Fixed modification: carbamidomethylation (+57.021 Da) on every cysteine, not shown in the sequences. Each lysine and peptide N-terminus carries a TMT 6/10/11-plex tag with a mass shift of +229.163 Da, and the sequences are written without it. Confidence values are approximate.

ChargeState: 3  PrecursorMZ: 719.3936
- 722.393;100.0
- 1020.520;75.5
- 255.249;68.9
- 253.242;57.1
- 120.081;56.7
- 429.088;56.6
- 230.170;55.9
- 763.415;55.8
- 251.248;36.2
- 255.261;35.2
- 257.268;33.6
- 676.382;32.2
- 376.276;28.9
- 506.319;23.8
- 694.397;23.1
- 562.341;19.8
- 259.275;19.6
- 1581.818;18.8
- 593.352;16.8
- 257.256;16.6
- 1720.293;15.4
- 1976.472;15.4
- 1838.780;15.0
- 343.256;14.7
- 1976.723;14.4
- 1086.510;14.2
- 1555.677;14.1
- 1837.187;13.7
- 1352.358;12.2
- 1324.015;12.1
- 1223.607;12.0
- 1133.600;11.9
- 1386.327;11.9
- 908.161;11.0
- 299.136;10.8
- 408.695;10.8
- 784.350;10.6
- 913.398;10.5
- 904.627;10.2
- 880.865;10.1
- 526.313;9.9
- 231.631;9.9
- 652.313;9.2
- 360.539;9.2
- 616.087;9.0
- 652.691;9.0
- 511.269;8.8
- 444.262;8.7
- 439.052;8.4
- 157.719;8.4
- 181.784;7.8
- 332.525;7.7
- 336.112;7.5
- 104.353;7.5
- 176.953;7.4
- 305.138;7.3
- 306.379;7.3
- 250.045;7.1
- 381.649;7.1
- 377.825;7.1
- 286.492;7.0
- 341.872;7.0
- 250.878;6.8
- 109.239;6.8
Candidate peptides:
#1 LYSEPSGGIFLSNGEK: 99%
Mods: only the fixed ones
Formula: C92[13C]8H156N20[15N]2O30
Precursor error: +1.1 ppm
Bond coverage: 10 of 15
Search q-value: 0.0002
Residues whose order the peaks leave open: P5-G8, F10-L11, G14-E15
Marked peaks:
immonium F: 120.08
tag ion: 230.17
int. PSGG: 299.14
b1: 343.26
y1: 376.28
b2: 506.32
y3: 562.34
b3: 593.35
y4: 676.38
a4: 694.40
b4: 722.39
y5: 763.42
b8: 1020.52
b9: 1133.60

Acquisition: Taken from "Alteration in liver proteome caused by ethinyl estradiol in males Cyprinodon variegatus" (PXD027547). This sample is of Cyprinodon variegatus origin. Recorded for this sample: run type: fraction series; material: liver; sex: male; TMT mix: 5 ethinyl estradiol 100 ng/L pools and 5 solvent control (DMSO) pools; time: 7 days exposure. Proteins were proteolysed with trypsin. Measured on LTQ Orbitrap Elite.